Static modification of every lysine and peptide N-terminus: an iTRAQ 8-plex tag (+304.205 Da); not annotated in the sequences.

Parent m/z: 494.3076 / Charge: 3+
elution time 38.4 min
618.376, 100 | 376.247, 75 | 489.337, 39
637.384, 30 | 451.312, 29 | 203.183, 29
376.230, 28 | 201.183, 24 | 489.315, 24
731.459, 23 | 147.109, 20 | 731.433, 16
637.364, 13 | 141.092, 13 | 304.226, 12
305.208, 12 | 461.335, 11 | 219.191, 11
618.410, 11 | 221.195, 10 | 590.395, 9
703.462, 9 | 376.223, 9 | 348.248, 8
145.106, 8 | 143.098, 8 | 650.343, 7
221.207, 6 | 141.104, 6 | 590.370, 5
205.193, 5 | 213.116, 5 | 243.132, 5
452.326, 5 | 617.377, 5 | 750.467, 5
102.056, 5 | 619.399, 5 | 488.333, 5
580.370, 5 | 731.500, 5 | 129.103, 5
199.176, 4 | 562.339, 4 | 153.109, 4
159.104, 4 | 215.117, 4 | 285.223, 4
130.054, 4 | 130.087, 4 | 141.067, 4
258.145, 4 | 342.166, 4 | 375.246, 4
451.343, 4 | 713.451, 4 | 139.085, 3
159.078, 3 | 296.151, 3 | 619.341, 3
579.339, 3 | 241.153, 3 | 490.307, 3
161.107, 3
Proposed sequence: ALELLGEK (0.99)
Bonds covered: 7 of 7 | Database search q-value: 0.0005 | Neutral mass: 1479.901 Da | Order not shown by the fragments: none
Labelled peaks:
618.376, 100 [b_3] | 376.247, 75 [b_1] | 489.337, 39 [b_2]
637.384, 30 [y_3] | 451.312, 29 [y_1] | 203.183, 29 [n/a]
376.230, 28 [n/a] | 201.183, 24 [n/a] | 489.315, 24 [n/a]
731.459, 23 [b_4] | 147.109, 20 [n/a] | 731.433, 16 [n/a]
637.364, 13 [n/a] | 141.092, 13 [n/a] | 304.226, 12 [n/a]
305.208, 12 [whole tag] | 461.335, 11 [a_2] | 219.191, 11 [n/a]
618.410, 11 [n/a] | 221.195, 10 [n/a] | 590.395, 9 [n/a]
703.462, 9 [a_4] | 376.223, 9 [n/a] | 348.248, 8 [a_1]
145.106, 8 [n/a] | 143.098, 8 [n/a] | 650.343, 7 [n/a]
221.207, 6 [n/a] | 141.104, 6 [n/a] | 590.370, 5 [a_3]
205.193, 5 [n/a] | 213.116, 5 [n/a] | 243.132, 5 [internal-LE]
452.326, 5 [n/a] | 617.377, 5 [n/a] | 750.467, 5 [y_4]
102.056, 5 [E immonium] | 619.399, 5 [n/a] | 488.333, 5 [n/a]
580.370, 5 [y_2] | 731.500, 5 [n/a] | 129.103, 5 [n/a]
199.176, 4 [n/a] | 562.339, 4 [y_2-18] | 153.109, 4 [n/a]
159.104, 4 [n/a] | 215.117, 4 [n/a] | 285.223, 4 [n/a]
130.054, 4 [n/a] | 130.087, 4 [n/a] | 141.067, 4 [n/a]
258.145, 4 [n/a] | 342.166, 4 [n/a] | 375.246, 4 [n/a]
451.343, 4 [n/a] | 713.451, 4 [b_4-18] | 139.085, 3 [n/a]
159.078, 3 [n/a] | 296.151, 3 [n/a] | 619.341, 3 [n/a]
579.339, 3 [n/a] | 241.153, 3 [n/a] | 490.307, 3 [n/a]
161.107, 3 [n/a]

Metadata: The biological material was derived from Thermococcus eurythermalis. Conditions of this sample: strain: A501; material: cells; medium: Thermococcales rich medium; time: mid-exponential phase; mixed conditions: pH 4, pH 7 (control), pH 9; genome: CP008887-CP008888. The proteins were cleaved with trypsin. Run on TripleTOF 5600.